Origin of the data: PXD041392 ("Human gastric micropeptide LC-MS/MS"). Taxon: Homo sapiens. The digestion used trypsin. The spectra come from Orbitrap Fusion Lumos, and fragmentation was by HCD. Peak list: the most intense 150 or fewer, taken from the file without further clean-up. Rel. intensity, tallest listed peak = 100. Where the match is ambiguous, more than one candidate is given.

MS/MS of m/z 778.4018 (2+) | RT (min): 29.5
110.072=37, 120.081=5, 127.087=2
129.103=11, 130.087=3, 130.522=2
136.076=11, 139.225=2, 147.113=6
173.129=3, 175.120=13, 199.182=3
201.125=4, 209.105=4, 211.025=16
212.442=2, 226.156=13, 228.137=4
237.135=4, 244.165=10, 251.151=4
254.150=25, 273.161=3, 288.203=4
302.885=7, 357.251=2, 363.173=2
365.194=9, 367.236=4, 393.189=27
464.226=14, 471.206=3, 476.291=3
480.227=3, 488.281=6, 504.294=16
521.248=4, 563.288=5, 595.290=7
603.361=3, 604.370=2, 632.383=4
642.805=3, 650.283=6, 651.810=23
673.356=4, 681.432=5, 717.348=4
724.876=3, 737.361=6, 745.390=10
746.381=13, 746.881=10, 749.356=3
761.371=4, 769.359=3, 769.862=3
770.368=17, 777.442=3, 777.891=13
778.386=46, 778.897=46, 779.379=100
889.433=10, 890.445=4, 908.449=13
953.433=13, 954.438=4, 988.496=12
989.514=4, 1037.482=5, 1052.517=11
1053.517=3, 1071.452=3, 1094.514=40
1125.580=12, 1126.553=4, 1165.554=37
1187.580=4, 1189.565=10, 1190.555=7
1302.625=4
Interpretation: (+26.02)-NLLHVTDTGVGM(+15.99)TR [80%]
Precursor neutral mass: 1554.789 Da
Explained peaks: immonium H at 110.07, b2 at 254.15, b4 at 504.29, a2 at 226.16, y9 at 953.43, y1 at 175.12, y10 at 1052.52, y11 at 1189.57, y11 2+ at 595.29, y7 at 737.36, y11-CH4SO 2+ at 563.29, b3 at 367.24, y9 isotope at 954.44, b5 at 603.36, y10 isotope at 1053.52, y4 at 480.23, b5 isotope at 604.37